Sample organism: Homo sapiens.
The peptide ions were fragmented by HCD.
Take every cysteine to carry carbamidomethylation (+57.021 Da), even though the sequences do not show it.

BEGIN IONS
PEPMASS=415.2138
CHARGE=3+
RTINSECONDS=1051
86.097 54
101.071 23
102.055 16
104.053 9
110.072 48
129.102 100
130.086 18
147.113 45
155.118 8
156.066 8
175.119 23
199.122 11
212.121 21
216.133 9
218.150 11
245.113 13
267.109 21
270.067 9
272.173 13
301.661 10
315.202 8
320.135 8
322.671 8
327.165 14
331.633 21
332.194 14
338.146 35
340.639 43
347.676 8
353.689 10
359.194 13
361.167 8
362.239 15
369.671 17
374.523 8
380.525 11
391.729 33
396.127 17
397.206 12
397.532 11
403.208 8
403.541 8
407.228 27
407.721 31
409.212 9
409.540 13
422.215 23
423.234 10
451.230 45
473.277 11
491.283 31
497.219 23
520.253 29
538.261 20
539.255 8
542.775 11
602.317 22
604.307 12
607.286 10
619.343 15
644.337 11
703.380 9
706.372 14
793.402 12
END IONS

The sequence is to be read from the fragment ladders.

The 3+ precursor at m/z 415.2138 corresponds to a neutral mass of 1242.620 Da.

Beginning at water plus a proton (19.018), read the y ions from the C-terminus:
y1 147.113: +128.095 = K
y3 362.239: +215.126 = tentatively K + S, order unknown
y4 491.283: +129.044 = E
y5 619.343: +128.060 = Q
y6 706.372: +87.029 = S
y7 793.402: +87.030 = S
The whole peptide (MH+) lies 450.22 above the last y ion, matching an unread stretch

b ions read from the N-terminal end; the starting point is a proton (1.007):
b2 267.109: +266.102 = tentatively E + H, order unknown
b3 338.146: +71.037 = A
b4 451.230: +113.084 = L/I
b5 538.261: +87.031 = S

So far the sequence reads <gap 266.102>ALSSQE<gap 215.126>K, with masses in place of the unread parts. L is written for L/I.

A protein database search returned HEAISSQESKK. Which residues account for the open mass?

- HE: calculated 266.102, observed 266.102
- SK: calculated 215.127, observed 215.126
The whole peptide comes to 1242.620 Da, against 1242.620 measured.

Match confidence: confident
Marked peaks: 86.097 -> immonium L/I; 101.071 -> immonium Q; 102.055 -> immonium E; 110.072 -> immonium H; 129.102 -> y1-H2O; 130.086 -> y1-NH3; 147.113 -> y1; 216.133 -> SK internal; 267.109 -> b2; 301.661 -> y5-NH3(2+); 320.135 -> b3-H2O; 338.146 -> b3; 353.689 -> y6(2+); 359.194 -> AISS internal; 362.239 -> y3; 397.206 -> y7(2+); 409.212 -> parent-H2O(3+); 409.540 -> parent-NH3(3+); 423.234 -> a4; 451.230 -> b4; 473.277 -> y4-H2O; 491.283 -> y4; 520.253 -> b5-H2O; 538.261 -> b5; 602.317 -> y5-NH3; 607.286 -> b6-H2O; 619.343 -> y5; 706.372 -> y6; 793.402 -> y7